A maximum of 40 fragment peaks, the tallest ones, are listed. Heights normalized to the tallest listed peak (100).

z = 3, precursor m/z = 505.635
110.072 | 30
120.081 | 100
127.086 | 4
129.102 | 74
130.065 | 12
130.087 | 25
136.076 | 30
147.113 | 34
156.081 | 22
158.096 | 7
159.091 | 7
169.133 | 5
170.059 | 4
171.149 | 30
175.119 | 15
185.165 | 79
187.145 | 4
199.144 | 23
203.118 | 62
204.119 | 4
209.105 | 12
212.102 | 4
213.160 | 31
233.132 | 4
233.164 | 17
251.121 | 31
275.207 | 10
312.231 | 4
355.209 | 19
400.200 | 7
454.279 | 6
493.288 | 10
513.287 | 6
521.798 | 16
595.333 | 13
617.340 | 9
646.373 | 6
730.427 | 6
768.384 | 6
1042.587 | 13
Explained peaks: y1 (147.113), y2 (275.207), y5 (646.373), y8^2 (493.288), y9 (1042.587), y9^2 (521.798), y10^2 (595.333), b2 (213.160), y1-18 (129.102), y1-17 (130.087), y9-17^2 (513.287), a2 (185.165), internal PN (212.102), imm. F (120.081)
Plausible peptides:
#1 IVIFGPNKLEEKK: almost certain
Monoisotopic mass: 1513.8868 Da; Share of listed intensity explained: 53%; Bond coverage: 7 of 12; Organism: Arabidopsis thaliana; Residues the ladder does not order: I1-V2, P6-K8, L9-E11

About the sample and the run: Sample: Arabidopsis thaliana. Sample details: strain: Col-0; material: roots; treatment: naphthyl acetic acid; dose: 5 µM; time: 3 days after treatment (17 days growth); medium: 0.3x Murashige and Skoog, 1% sucrose, liquid; extract: anti-GFP co-immunoprecipitation of crosslinked microsomes. Protease for the digest: trypsin. The instrument was Q Exactive.